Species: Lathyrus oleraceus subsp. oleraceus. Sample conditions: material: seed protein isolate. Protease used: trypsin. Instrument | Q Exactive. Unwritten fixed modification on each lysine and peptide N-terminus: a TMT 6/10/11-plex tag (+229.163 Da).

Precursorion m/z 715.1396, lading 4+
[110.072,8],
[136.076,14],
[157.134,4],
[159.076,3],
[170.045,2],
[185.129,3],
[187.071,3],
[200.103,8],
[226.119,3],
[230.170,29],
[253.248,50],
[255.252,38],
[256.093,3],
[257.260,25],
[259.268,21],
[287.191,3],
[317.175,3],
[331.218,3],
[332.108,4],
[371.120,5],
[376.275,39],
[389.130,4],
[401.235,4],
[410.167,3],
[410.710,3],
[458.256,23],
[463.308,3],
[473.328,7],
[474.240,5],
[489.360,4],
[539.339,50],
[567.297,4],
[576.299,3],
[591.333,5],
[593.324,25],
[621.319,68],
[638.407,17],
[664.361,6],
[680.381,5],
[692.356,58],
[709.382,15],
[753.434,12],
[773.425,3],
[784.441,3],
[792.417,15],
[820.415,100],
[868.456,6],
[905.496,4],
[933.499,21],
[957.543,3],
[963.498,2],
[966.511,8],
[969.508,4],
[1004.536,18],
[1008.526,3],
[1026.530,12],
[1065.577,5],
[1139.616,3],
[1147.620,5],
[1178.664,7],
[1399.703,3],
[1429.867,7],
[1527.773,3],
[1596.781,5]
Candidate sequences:
1. TPYPSSTIAHDQSLPQLSSEIK (probable)
PTMs: only the fixed ones
Mass error: +0.6 ppm
Bond coverage: 8 of 21
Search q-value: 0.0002
Protein: Low-temperature-induced 65 kDa protein (KIW84_012911, A0A9D5BIT4)
Organism: Pisum sativum
Observed mass: 2856.529 Da
Fragment ions:
m/z 110.072: Imm-H
m/z 136.076: Imm-Y
m/z 230.170: intact tag
m/z 331.218: b1
m/z 376.275: y1
m/z 489.360: y2
m/z 591.333: b3
m/z 963.498: b7
m/z 1147.620: b9
m/z 1399.703: b11
m/z 1527.773: b12
m/z 1596.781: b13-H2O
Looks chimeric with: GNGYAQIAIGTDDVYK, charge 3, m/z 715.05; its peaks: b2 401.235, b3 458.256, y2 539.339, b4 621.319, y3 638.407, b5 692.356, y4 753.434, b6 820.415, y5 868.456, b7 933.499, y6 969.508, b8 1004.536, y7 1026.530, y8 1139.616